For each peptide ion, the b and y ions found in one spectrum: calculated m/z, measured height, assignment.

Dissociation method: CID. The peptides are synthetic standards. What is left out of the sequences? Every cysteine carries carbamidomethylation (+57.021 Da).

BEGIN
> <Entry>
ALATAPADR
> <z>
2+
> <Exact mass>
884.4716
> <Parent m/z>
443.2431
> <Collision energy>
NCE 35
#	Mass	Abund	Ion
1	175.119	18	y1
2	185.128	29	b2
3	256.166	14	b3
4	315.664	21	y6^2
5	351.182	14	y7^2
6	357.213	21	b4
7	407.725	7	y8^2
8	428.250	79	b5
9	458.236	100	y4
10	525.303	4	b6
11	529.273	32	y5
12	630.321	43	y6
13	701.358	86	y7
14	711.367	14	b8
END

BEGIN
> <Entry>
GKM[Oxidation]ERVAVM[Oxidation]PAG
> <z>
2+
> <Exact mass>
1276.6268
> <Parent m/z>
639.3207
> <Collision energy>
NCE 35
#	Mass	Abund	Ion
1	244.129	38	y3
2	391.165	20	y4
3	490.233	4	y5
4	517.760	32	b9^2
5	546.762	18	y10^2
6	561.270	2	y6
7	566.286	14	b10^2
8	601.805	100	b11^2
9	618.303	12	b5
10	717.371	7	b6
11	788.408	12	b7
12	816.440	4	y8
13	887.477	45	b8
14	945.482	4	y9
15	1034.512	88	b9
16	1092.518	7	y10
17	1131.565	4	b10
END

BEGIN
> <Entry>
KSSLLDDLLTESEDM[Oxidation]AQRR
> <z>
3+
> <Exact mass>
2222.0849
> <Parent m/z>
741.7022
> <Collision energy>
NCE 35
#	Mass	Abund	Ion
1	339.179	7	y5^2
2	396.693	1	y6^2
3	504.730	3	y8^2
4	529.334	2	b5
5	619.775	3	y10^2
6	644.361	5	b6
7	676.317	4	y11^2
8	677.351	5	y5
9	716.364	2	b13^2
10	732.859	13	y12^2
11	759.388	3	b7
12	790.373	19	y13^2
13	847.886	27	y14^2
14	872.472	11	b8
15	904.428	27	y15^2
16	960.970	13	y16^2
17	985.556	1	b9
18	1004.486	46	y17^2
19	1008.453	3	y8
20	1024.994	2	b18^2
21	1048.002	100	y18^2
22	1546.748	3	b14
END